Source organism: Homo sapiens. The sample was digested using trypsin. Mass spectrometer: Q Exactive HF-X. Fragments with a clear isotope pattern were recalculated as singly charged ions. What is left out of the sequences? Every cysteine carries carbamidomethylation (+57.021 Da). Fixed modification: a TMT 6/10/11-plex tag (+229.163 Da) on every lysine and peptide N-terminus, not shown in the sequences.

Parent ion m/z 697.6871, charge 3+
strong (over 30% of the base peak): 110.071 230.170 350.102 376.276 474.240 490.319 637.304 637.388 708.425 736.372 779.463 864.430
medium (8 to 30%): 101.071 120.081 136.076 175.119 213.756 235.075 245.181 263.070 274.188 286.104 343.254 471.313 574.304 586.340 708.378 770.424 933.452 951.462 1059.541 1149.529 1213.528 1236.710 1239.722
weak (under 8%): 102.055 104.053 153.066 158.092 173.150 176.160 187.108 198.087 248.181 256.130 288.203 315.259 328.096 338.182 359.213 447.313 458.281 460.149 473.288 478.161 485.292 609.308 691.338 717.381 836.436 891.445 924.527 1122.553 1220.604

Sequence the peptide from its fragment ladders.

The uncharged mass of the precursor at m/z 697.6871 (3+) is 2090.039 Da.

y ladder (C-terminus first), start = water + proton (19.018):
y1 376.276: +357.258 = K(+229.16)
y2 490.319: +114.043 = N
y3 637.388: +147.069 = F
y4 708.425: +71.037 = A
y5 779.463: +71.038 = A
The last y ion falls 1311.58 short of MH+, which corresponds to a gap, left open

In the b series, reading runs from the N-terminus and begins at a proton (1.007):
b1 359.213: +358.206 = E with the terminal +229.16
b2 474.240: +115.027 = D
b3 637.304: +163.064 = Y
b4 736.372: +99.068 = V
b5 864.430: +128.058 = Q
b6 951.462: +87.032 = S
b8 1213.528: +262.066 = a gap consistent with D + M(+15.99), or M + M

Between the cleavages of b 1213.528 and y 779.463, by the precursor mass: 99.06 = V

Result: EDYVQS{262.066}VAAFNK, incomplete where a mass is shown.

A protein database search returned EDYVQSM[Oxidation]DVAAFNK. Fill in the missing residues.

- M[Oxidation]D: calculated 262.062, observed 262.066
Its calculated mass is 2090.040 Da, and the precursor gives 2090.039.

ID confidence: 0.99
Assignments: 101.071 [imm(Q)] | 102.055 [imm(E)] | 104.053 [imm(M)] | 120.081 [imm(F)] | 136.076 [imm(Y)] | 230.170 [tag ion] | 235.075 [SM[Oxidation] internal] | 263.070 [M[Oxidation]D internal] | 350.102 [SM[Oxidation]D internal] | 359.213 [b1] | 376.276 [y1] | 473.288 [y2-17] | 474.240 [b2] | 478.161 [QSM[Oxidation]D internal] | 490.319 [y2] | 609.308 [a3] | 637.304 [b3] | 637.388 [y3] | 708.378 [a4] | 708.425 [y4] | 736.372 [b4] | 779.463 [y5] | 836.436 [a5] | 864.430 [b5] | 933.452 [b6-18] | 951.462 [b6] | 1149.529 [b8-64] | 1213.528 [b8]